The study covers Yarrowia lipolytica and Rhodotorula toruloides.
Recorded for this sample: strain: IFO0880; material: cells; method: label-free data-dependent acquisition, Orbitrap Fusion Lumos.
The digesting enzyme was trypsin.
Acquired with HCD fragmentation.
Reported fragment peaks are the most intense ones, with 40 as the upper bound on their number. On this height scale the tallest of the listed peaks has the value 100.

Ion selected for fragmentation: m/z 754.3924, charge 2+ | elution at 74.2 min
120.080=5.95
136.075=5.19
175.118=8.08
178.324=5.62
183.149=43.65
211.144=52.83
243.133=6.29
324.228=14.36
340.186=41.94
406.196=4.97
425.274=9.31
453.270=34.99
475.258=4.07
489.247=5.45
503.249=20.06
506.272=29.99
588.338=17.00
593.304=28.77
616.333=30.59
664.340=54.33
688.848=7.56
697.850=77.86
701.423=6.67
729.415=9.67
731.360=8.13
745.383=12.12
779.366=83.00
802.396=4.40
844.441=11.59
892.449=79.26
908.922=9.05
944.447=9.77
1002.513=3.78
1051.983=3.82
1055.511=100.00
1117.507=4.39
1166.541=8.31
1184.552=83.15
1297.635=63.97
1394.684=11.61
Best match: LPLEYLDASPSFR, secure, 99%
Elemental formula: C70H106N16O21
Monoisotopic mass: 1506.7718 Da
Precursor mass error: -1.1 ppm
Matched intensity: 96%
Bond coverage: 10 of 12
Measured neutral mass: 1506.770 Da
Residues the ladder does not order: P10-F12
Matched peaks:
m/z 1055.511: y9
m/z 1184.552: y10
m/z 779.366: y7
m/z 892.449: y8
m/z 697.850: y12(2+)
m/z 1297.635: y11
m/z 664.340: y6
m/z 211.144: b2
m/z 183.149: a2
m/z 340.186: int PLE
m/z 453.270: b4
m/z 616.333: b5
m/z 506.272: y4
m/z 593.304: y5
m/z 503.249: int PLEY
m/z 588.338: a5
m/z 324.228: b3
m/z 745.383: parent-18(2+)
m/z 1394.684: y12
m/z 844.441: b7
m/z 729.415: b6
m/z 425.274: a4
m/z 1166.541: y10-18
m/z 731.360: int PLEYLD
m/z 175.118: y1
m/z 688.848: y12-18(2+)
m/z 701.423: a6
m/z 243.133: int LE
m/z 120.080: immonium F
m/z 489.247: y4-17
m/z 136.075: immonium Y
m/z 406.196: int LEY
m/z 1002.513: b9